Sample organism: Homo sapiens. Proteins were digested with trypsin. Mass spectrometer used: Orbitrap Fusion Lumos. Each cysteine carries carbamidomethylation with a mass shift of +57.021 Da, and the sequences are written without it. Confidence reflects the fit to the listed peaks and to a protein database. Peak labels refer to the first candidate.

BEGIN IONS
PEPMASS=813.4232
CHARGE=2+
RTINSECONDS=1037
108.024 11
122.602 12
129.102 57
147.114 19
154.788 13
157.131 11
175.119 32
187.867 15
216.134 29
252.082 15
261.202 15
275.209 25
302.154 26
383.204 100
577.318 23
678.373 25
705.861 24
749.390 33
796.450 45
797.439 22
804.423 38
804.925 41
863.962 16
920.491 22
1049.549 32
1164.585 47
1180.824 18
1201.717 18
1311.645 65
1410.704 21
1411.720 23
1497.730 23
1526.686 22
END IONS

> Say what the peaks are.
129.102 y1-H2O
147.114 y1
216.134 b2
275.209 y2
678.373 y6
705.861 y12++
749.390 y13++
804.423 precursor-H2O++
804.925 precursor-NH3++
920.491 y8
1049.549 y9
1164.585 y10
1311.645 y11
1410.704 y12
1411.720 y12 isotope
1497.730 y13

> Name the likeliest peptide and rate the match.
KSVFDEELTNTSKK
Posterior probability: 0.99